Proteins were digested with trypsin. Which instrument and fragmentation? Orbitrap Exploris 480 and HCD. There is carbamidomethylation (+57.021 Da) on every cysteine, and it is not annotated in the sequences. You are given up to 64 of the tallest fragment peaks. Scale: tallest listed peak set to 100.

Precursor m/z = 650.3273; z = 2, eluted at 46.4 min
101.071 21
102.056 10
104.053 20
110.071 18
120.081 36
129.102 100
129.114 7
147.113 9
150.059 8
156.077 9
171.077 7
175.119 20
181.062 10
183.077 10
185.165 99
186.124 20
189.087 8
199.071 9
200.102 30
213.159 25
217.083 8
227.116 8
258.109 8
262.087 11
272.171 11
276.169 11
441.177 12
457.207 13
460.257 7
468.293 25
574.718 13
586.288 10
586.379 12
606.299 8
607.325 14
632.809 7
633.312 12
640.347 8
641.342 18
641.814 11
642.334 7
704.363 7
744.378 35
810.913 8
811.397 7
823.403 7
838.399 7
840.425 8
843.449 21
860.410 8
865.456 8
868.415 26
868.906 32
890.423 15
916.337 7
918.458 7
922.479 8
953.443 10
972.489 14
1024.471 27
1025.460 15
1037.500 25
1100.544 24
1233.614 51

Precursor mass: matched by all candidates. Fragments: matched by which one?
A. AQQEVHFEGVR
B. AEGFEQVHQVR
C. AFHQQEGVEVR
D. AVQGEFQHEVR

A
b and y ions with a match: 9 for A, 2 for B, 1 for C and 1 for D.

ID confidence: high, 99%
Matched peaks: 120.08 = F immonium, 744.38 = y6, 200.10 = b2, 1100.54 = y9, 843.45 = y7, 101.07 = Q immonium, 175.12 = y1, 110.07 = H immonium, 972.49 = y8, 607.33 = y5, 457.21 = b4, 641.81 = precursor-NH3^2+, 102.06 = E immonium, 183.08 = b2-NH3, 606.30 = y10-NH3^2+, 460.26 = y4, 129.11 = R immonium